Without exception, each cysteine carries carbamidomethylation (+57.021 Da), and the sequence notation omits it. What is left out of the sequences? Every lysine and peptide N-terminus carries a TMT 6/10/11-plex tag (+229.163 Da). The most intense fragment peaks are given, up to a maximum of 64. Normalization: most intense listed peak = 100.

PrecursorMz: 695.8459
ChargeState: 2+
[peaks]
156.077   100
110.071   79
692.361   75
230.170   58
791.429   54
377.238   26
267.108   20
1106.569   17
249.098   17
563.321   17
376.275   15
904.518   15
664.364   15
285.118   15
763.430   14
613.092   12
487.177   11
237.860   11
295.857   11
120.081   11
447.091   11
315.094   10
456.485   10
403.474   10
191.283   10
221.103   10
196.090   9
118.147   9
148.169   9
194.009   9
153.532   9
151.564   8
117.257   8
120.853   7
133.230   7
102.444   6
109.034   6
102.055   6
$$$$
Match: FWEVISDEH
Est. probability: 99%
Mods: only the fixed ones | Molecular formula: C62[13C]4H92N13[15N]O19 | Calculated mass: 1389.6768 Da | Matched intensity: 71% | Bonds covered: 7 of 8 | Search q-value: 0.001 | Termini: one end was not made by the enzyme | Order not fixed by the main ion series: S6-D7
Matched peaks: 156.077 [y1], 110.071 [H immonium], 692.361 [b3], 230.170 [whole tag], 791.429 [b4], 377.238 [b1], 267.108 [y2-H2O], 1106.569 [b7], 563.321 [b2], 904.518 [b5], 664.364 [a3], 285.118 [y2], 763.430 [a4], 487.177 [y4], 120.081 [F immonium], 102.055 [E immonium]

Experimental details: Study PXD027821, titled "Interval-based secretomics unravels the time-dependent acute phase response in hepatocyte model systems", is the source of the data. Sample: Homo sapiens. Proteins were proteolysed with trypsin. Instrument of acquisition: Q Exactive.